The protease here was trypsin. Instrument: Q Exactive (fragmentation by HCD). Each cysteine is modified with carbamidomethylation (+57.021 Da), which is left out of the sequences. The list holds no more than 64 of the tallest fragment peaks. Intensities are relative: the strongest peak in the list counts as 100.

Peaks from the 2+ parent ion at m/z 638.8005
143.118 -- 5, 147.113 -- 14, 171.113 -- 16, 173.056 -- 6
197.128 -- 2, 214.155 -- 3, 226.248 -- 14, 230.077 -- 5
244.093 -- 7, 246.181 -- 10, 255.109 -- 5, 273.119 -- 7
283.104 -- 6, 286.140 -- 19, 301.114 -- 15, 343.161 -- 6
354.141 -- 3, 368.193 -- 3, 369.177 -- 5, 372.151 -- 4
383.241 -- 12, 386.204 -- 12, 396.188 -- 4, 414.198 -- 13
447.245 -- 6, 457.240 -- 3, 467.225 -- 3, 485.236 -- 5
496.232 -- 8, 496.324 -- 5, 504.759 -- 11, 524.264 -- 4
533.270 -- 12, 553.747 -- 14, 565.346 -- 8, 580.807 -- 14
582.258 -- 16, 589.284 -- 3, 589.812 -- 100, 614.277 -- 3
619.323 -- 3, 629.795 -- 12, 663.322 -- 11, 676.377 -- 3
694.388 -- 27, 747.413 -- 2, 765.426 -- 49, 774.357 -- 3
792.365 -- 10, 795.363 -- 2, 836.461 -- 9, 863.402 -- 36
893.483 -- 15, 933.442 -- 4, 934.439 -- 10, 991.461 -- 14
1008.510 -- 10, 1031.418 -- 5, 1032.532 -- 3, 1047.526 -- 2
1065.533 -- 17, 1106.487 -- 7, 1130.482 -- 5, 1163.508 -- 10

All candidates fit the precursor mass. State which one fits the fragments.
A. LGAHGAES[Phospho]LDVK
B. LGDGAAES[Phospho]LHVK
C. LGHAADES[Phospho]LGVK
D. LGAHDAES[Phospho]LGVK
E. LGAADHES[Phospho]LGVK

B
Looking at matched b and y ions, we get 9 for A, 22 for B, 9 for C, 9 for D and 9 for E.

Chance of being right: 99%
Assignments: 589.812: parent-H3PO4^2+, 765.426: y7-H3PO4, 863.402: y7, 694.388: y6-H3PO4, 286.140: b3, 1065.533: y11-H3PO4, 171.113: b2, 582.258: y11^2+, 893.483: y9-H3PO4, 301.114: GDGA internal, 147.113: y1, 991.461: y9, 553.747: y10^2+, 414.198: b5, 386.204: a5, 533.270: y11-H3PO4^2+, 629.795: parent-H2O^2+, 383.241: y3, 504.759: y10-H3PO4^2+, 663.322: y5, 934.439: y8, 1008.510: y10-H3PO4, 246.181: y2, 1163.508: y11, 792.365: y6, 836.461: y8-H3PO4, 496.232: y9^2+, 565.346: y5-H3PO4, 1106.487: y10, 244.093: DGA internal, 447.245: y9-H3PO4^2+, 173.056: GD internal, 343.161: b4, 496.324: y4, 1031.418: b10, 485.236: b6, 230.077: GDG internal, 143.118: a2, 1130.482: b11, 396.188: b5-H2O, 933.442: b10-H3PO4, 457.240: a6, 467.225: b6-H2O, 614.277: b7, 774.357: y6-H2O